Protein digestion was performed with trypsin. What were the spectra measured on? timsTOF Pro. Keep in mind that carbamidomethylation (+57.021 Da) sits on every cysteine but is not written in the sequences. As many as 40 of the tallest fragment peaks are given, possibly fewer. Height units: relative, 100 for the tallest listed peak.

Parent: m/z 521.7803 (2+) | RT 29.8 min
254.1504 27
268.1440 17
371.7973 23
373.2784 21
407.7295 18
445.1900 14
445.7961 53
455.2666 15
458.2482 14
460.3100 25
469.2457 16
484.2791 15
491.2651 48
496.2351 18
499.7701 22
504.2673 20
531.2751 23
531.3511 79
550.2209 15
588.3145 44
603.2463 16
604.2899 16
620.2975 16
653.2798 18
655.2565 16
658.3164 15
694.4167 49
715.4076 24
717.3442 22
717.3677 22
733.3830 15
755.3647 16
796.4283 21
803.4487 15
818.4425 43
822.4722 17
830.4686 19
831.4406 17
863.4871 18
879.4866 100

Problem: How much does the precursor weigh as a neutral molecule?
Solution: 1041.546 Da. Working: subtract the proton mass 1.00728 from the m/z, then multiply by 2.

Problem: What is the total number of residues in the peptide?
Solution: It contains 9 residues.

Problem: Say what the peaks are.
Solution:
| m/z | ion |
|---|---|
| 373.2784 | y3 +LLK |
| 460.3100 | y4 +S |
| 531.3511 | y5 +A |
| 694.4167 | y6 +Y |
| 822.4722 | y7 +Q |
| 879.4866 | y8 +G |

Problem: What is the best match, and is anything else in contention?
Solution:
1. YGQYASLLK [99%]

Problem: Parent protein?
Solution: Hypothetical transglycosylase (BruAb1_0031, Q57FY3), residues 125 to 133.

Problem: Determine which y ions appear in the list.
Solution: y3, y4, y5, y6, y7 and y8.

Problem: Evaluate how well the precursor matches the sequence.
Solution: Calculated m/z 521.7820 implies an error of -3.3 ppm.